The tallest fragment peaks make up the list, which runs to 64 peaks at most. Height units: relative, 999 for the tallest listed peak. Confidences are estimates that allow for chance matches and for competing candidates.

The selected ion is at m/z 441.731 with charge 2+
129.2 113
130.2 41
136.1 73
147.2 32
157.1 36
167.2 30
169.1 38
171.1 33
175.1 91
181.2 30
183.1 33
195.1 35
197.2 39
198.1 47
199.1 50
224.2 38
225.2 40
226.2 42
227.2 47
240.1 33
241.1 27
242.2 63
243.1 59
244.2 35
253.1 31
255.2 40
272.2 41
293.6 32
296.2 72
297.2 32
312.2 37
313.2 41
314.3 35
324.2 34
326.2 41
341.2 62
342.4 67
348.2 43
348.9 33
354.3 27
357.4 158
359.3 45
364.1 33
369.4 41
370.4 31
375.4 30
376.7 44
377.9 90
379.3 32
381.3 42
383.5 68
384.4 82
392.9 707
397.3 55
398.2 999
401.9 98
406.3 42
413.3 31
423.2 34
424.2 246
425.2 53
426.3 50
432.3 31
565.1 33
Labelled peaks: 147.2 y1 +K, 377.9 y6^2+, 398.2 b3 +KRL, 129.2 y1-18, 381.3 b3-17, 392.9 precursor-98^2+
Best match: KRLS(ph)NGK
How sure: 65%
Other candidates: KLRS(ph)NGK [5%]; other [30%]
Precursor neutral mass: 881.447 Da

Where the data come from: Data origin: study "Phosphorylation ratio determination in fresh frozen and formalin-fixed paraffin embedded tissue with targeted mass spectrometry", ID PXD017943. Sample source (organism): Homo sapiens. The sample: material: fresh frozen brain tissue; clinical group: normal brain. Data acquired on Orbitrap Fusion Lumos. Expect fragment mass errors of up to 0.5 m/z.